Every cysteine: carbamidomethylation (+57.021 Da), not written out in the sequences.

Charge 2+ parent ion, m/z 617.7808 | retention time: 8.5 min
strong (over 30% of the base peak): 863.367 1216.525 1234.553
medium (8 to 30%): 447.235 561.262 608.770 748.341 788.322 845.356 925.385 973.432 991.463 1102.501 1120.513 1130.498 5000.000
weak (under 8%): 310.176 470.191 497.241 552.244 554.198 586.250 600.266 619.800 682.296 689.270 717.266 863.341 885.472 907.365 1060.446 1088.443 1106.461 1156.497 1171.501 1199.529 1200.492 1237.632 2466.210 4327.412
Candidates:
  NEKDWDHYK (99%)
Chemical formula: C55H75N15O18
Bond coverage: 7 of 8
Neutral mass: 1233.547 Da
Order taken from the database: W5-D6
Annotation:
* 1234.553 = parent
* 863.367 = y6
* 991.463 = y7
* 748.341 = y5
* 608.770 = parent-H2O++
* 925.385 = b7
* 1120.513 = y8
* 447.235 = y3
* 1102.501 = y8-H2O
* 845.356 = y6-H2O
* 788.322 = b6
* 554.198 = DWDH internal
* 1088.443 = b8
* 310.176 = y2
* 470.191 = b4-NH3
* 1060.446 = a8
* 552.244 = y8-NH3++
* 907.365 = b7-H2O

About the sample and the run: The analysed material came from Adineta vaga. Sample conditions: material: whole animal soluble protein extract. Enzyme: trypsin. Spectra were acquired on timsTOF Pro.